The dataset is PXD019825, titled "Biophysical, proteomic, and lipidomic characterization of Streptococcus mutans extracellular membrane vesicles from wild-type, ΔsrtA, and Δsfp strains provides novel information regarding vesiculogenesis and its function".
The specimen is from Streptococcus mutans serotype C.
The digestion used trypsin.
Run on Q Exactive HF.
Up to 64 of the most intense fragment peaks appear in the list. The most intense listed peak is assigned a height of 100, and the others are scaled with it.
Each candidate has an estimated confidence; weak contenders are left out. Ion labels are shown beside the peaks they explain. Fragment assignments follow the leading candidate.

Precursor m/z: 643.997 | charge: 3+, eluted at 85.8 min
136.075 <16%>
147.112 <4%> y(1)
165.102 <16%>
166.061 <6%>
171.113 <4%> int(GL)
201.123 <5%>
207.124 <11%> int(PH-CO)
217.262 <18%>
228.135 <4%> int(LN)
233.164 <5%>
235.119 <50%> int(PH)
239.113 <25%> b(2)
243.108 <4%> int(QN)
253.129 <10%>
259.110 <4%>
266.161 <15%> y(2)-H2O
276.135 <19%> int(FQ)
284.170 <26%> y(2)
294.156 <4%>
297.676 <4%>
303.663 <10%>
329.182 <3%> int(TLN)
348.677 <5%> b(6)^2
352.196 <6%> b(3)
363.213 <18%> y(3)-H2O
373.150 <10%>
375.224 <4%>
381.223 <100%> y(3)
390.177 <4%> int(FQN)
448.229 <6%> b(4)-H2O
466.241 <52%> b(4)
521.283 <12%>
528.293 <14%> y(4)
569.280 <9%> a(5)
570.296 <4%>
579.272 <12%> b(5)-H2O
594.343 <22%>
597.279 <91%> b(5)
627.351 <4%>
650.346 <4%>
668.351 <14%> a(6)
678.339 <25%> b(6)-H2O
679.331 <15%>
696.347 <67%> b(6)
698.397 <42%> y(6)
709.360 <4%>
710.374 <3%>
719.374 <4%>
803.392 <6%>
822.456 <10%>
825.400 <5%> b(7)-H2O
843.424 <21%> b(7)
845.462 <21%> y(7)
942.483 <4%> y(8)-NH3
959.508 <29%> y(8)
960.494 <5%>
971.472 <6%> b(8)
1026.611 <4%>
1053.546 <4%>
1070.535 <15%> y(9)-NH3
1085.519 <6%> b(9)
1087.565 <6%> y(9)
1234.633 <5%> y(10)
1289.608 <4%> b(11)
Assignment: HTLNMVFQNFGLFPHK (prob. 99%)
Modified residues: none
Elemental formula: C91H132N24O21S
Calculated mass: 1928.9720 Da
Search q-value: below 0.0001
Protein match: Quaternary amine transport ATP-binding protein (IGS65_002935, A0AAX1K3U8)
Protein's organism: Streptococcus mutans
Observed mass: 1928.969 Da
Order not shown by the fragments: H1-T2